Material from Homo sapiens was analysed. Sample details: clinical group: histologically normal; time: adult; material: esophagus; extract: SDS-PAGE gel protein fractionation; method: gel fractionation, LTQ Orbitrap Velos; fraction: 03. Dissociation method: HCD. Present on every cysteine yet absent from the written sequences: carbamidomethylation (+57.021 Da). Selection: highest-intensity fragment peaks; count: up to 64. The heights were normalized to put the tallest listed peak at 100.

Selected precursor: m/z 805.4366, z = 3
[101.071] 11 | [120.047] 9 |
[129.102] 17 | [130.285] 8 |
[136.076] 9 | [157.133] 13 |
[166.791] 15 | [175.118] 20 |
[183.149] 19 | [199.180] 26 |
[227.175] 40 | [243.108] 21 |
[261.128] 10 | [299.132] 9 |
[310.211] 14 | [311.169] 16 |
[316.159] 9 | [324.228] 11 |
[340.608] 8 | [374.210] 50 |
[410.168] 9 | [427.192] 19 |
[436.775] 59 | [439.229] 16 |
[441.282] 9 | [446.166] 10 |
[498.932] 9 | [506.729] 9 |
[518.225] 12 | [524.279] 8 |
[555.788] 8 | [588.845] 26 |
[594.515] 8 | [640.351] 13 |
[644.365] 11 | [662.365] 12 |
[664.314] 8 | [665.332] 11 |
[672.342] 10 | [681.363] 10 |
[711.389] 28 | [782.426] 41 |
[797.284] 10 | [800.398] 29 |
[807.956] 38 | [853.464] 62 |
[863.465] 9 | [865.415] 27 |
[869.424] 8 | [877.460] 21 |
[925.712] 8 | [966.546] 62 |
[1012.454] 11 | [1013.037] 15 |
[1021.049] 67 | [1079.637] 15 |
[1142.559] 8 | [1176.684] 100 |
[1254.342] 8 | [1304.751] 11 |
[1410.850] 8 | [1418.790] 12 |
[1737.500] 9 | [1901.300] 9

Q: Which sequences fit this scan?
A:
1. LLM[Oxidation]PSNQPVNQPILAAAQSLHR | secure

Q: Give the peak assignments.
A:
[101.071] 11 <imm(Q)> | [120.047] 9 <none> |
[129.102] 17 <none> | [130.285] 8 <none> |
[136.076] 9 <none> | [157.133] 13 <none> |
[166.791] 15 <none> | [175.118] 20 <y1> |
[183.149] 19 <none> | [199.180] 26 <a2> |
[227.175] 40 <b2> | [243.108] 21 <internal-NQ> |
[261.128] 10 <internal-LM[Oxidation]> | [299.132] 9 <none> |
[310.211] 14 <b3-CH4SO> | [311.169] 16 <internal-PVN> |
[316.159] 9 <none> | [324.228] 11 <internal-PIL> |
[340.608] 8 <none> | [374.210] 50 <b3> |
[410.168] 9 <none> | [427.192] 19 <internal-PSNQ> |
[436.775] 59 <none> | [439.229] 16 <internal-NQPV> |
[441.282] 9 <none> | [446.166] 10 <none> |
[498.932] 9 <none> | [506.729] 9 <none> |
[518.225] 12 <none> | [524.279] 8 <none> |
[555.788] 8 <none> | [588.845] 26 <y11^2+> |
[594.515] 8 <none> | [640.351] 13 <y5> |
[644.365] 11 <y12-NH3^2+> | [662.365] 12 <none> |
[664.314] 8 <none> | [665.332] 11 <none> |
[672.342] 10 <b6> | [681.363] 10 <none> |
[711.389] 28 <y6> | [782.426] 41 <y7> |
[797.284] 10 <none> | [800.398] 29 <b7> |
[807.956] 38 <y15^2+> | [853.464] 62 <y8> |
[863.465] 9 <y16-NH3^2+> | [865.415] 27 <none> |
[869.424] 8 <none> | [877.460] 21 <none> |
[925.712] 8 <none> | [966.546] 62 <y9> |
[1012.454] 11 <none> | [1013.037] 15 <none> |
[1021.049] 67 <y19^2+> | [1079.637] 15 <y10> |
[1142.559] 8 <none> | [1176.684] 100 <y11> |
[1254.342] 8 <none> | [1304.751] 11 <y12> |
[1410.850] 8 <none> | [1418.790] 12 <y13> |
[1737.500] 9 <none> | [1901.300] 9 <none>